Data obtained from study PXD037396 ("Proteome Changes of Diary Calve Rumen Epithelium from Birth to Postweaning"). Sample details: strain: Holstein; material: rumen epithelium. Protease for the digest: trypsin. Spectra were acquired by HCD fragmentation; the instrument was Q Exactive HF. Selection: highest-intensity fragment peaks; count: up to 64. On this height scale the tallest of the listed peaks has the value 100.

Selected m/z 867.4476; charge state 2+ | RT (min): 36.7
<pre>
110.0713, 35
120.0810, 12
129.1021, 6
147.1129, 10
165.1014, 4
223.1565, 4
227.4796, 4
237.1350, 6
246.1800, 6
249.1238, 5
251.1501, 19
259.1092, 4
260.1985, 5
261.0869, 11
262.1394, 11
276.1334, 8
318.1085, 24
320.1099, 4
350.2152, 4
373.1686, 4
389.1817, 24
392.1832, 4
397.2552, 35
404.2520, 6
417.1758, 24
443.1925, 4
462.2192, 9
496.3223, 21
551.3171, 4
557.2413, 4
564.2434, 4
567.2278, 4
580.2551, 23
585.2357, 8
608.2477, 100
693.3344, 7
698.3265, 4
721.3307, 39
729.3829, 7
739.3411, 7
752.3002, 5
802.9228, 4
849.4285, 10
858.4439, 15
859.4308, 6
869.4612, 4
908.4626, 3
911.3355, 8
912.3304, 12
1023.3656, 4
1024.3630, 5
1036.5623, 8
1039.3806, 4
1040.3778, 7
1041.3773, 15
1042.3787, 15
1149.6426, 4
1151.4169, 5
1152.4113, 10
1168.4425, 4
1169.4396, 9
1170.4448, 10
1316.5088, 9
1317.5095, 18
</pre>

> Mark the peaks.
147.1129 → y1+ +K
246.1800 → y2+ +V
404.2520 → y4+ +GT
551.3171 → y5+ +F
908.4626 → y8+ +DEL
1036.5623 → y9+ +K
1149.6426 → y10+ +I
729.3829 → y14++
802.9228 → y15++ +F
585.2357 → b6+
698.3265 → b7+ +I
129.1021 → y1-H2O+
259.1092 → b2-H2O+
567.2278 → b6-H2O+
462.2192 → b9-H2O++
249.1238 → a2+
557.2413 → a6+
858.4439 → parent-H2O++
373.1686 → int KDE
110.0713 → immonium H
120.0810 → immonium F

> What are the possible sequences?
EFGGGHIKDELFGTVK (prob. 99%)

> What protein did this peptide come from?
Twinfilin actin binding protein 2 (TWF2, A0AAA9RYK0), residues 151 to 166.